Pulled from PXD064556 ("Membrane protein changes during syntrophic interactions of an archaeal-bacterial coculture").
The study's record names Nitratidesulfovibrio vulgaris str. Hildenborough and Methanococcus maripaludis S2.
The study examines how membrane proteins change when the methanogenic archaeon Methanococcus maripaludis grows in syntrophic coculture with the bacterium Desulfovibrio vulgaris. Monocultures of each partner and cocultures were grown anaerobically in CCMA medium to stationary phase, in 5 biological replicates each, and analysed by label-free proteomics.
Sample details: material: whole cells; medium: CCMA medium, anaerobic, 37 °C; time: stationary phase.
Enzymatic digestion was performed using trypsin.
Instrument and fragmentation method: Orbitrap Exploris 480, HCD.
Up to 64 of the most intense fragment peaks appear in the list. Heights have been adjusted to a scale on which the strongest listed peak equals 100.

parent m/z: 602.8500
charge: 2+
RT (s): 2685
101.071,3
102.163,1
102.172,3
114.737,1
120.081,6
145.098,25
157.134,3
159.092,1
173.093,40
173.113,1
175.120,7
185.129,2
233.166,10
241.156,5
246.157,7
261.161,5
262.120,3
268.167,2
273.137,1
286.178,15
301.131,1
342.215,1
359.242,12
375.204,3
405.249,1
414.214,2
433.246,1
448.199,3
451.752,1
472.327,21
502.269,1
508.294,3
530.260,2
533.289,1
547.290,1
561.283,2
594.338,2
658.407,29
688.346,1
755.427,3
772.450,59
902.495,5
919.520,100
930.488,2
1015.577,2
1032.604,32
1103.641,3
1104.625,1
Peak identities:
- 175.120: y1 +R
- 246.157: y2 +A
- 359.242: y3 +L
- 472.327: y4 +L
- 658.407: y5 +W
- 772.450: y6 +N
- 919.520: y7 +F
- 1032.604: y8 +I
- 1103.641: y9 +A
- 173.093: b2 +TA
- 286.178: b3 +I
- 433.246: b4 +F
- 547.290: b5 +N
- 342.215: y3-NH3
- 755.427: y6-NH3
- 902.495: y7-NH3
- 451.752: y7-NH3^2+
- 1015.577: y8-NH3
- 508.294: y8-NH3^2+
- 268.167: b3-H2O
- 530.260: b5-NH3
- 145.098: a2
- 405.249: a4
- 594.338: precursor-NH3^2+
- 157.134: internal-AI-CO
- 185.129: internal-AI
- 233.166: internal-IF-CO
- 261.161: internal-IF
- 262.120: internal-FN
- 273.137: internal-NW-CO
- 301.131: internal-NW
- 375.204: internal-IFN
- 414.214: internal-NWL
- 448.199: internal-FNW
- 561.283: internal-IFNW
- 120.081: F immonium
- 159.092: W immonium
Possible peptides:
#1 TAIFNWLLAR - 99%
Calculated monoisotopic mass: 1203.6764 Da
Mass error: +7.5 ppm
Explained intensity: 95%
Bonds covered: 9 of 9
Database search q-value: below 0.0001
Source protein: Glutamate--tRNA ligase (gltX, Q728Q1)
Position in protein: 23-32
Organism: Nitratidesulfovibrio vulgaris